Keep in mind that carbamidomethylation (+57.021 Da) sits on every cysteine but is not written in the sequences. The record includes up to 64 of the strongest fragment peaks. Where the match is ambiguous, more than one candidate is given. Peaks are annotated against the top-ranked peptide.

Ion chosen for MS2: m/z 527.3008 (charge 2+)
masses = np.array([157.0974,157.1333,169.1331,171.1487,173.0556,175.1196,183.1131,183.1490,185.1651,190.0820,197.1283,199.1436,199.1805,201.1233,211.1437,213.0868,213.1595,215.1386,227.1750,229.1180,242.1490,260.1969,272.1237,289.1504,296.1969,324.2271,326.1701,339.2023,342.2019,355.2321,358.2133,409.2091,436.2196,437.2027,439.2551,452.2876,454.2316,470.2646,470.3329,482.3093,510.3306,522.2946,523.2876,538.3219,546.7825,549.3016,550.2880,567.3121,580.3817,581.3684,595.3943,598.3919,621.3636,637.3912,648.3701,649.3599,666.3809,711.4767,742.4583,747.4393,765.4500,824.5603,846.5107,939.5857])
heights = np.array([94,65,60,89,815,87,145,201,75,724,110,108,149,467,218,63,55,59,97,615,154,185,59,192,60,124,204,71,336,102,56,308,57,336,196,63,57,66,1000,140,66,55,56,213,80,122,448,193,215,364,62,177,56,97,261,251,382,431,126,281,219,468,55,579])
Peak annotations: y2+ 190.08; y3+ 289.15; b4+ 454.23; b5+ 567.31; b6+ 666.38; b7+ 765.45; y2-NH3+ 173.06; y3-NH3+ 272.12; y5-NH3+ 470.26; b4-H2O+ 436.22; b4-NH3+ 437.20; b5-H2O+ 549.30; b5-NH3+ 550.29; b6-H2O+ 648.37; b6-NH3+ 649.36; b7-H2O+ 747.44; b8-H2O+ 846.51; int. PDI 326.17; int. DIL 342.20; int. VVVG 355.23; int. PDIL 439.26; int. PDILV 538.32; int. PDILVV 637.39
Top hit: QPDILVVVGN
Confidence: 99%
Modified residues: none
Mass error: +0.4 ppm
Share of listed intensity explained: 43%
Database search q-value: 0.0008
Protein match: Metallophosphoesterase TT1561-like domain-containing protein (aq_1956, O67769)
Location: 32-41
Organism: Aquifex aeolicus
Precursor neutral mass: 1052.587 Da
Cleavage: one end was not made by the enzyme
Order taken from the database: Q1-I4, G9-N10

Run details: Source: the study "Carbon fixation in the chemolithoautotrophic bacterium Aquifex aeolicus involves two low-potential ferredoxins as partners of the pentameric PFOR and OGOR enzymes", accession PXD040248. Organism of origin: Aquifex aeolicus. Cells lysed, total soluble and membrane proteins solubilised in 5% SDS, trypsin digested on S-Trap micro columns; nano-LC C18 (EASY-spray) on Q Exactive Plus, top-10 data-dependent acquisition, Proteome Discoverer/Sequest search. The sample: strain: VF5; material: cells; medium: SME mineral medium with thiosulfate under H2/CO2; time: late exponential phase; extract: total protein extract (5% SDS), S-Trap digestion. Proteins were subjected to digestion with trypsin. MS/MS fragmentation: HCD.